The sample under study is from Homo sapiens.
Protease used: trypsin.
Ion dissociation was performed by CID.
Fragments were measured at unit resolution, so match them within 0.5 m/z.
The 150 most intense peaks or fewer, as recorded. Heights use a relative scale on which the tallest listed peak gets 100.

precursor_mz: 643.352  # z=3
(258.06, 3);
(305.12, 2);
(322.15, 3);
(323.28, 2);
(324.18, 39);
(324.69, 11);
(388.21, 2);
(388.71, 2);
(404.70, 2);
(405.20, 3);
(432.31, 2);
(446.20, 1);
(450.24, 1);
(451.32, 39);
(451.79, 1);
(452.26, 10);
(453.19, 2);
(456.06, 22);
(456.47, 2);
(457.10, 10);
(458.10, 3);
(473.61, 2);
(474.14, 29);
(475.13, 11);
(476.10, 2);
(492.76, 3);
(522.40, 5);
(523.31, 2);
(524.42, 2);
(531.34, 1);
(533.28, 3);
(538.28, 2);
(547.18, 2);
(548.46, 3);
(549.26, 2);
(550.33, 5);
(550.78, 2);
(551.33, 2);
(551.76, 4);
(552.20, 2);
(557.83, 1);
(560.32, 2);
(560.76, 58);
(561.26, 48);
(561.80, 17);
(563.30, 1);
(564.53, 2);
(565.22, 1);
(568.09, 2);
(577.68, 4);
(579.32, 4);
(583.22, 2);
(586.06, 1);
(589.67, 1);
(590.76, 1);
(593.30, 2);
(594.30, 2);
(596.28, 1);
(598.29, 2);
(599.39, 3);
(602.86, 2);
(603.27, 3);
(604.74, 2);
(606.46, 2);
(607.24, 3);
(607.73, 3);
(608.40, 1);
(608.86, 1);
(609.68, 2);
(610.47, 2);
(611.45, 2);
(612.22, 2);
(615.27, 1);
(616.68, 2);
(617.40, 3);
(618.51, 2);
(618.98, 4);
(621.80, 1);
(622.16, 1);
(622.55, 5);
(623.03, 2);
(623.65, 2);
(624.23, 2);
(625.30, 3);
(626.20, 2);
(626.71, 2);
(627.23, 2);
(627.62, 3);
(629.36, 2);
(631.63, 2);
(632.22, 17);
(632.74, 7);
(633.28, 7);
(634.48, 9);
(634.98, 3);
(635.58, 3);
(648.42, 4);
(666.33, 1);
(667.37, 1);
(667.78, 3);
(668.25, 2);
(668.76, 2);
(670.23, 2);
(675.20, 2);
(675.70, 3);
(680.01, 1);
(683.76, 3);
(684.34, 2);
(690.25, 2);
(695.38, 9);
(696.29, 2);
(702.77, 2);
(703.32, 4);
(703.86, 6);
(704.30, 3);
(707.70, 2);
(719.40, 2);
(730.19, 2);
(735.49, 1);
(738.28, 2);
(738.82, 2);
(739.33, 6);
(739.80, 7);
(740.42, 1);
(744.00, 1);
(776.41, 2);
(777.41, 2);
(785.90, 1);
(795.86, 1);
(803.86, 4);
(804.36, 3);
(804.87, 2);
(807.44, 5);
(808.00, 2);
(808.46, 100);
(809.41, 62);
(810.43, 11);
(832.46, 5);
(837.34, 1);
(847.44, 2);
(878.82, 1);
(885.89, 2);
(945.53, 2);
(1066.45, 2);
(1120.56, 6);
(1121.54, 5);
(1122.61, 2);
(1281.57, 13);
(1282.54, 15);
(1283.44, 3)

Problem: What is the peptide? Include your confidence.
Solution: [TMTpro]-ENFIPC[Carbamidomethyl]SEPVK[TMTpro] (99%)

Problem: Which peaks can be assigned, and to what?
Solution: y3(2+) = 324.18, y1 = 451.32, y2 = 550.33, y7(2+) = 560.76, y8(2+) = 617.40, b8-H2O(2+) = 632.22, b3 = 695.38, b3 M+1 = 696.29, y4 = 776.41, b4 = 808.46, b4 M+1 = 809.41, y7 = 1120.56, b8 = 1281.57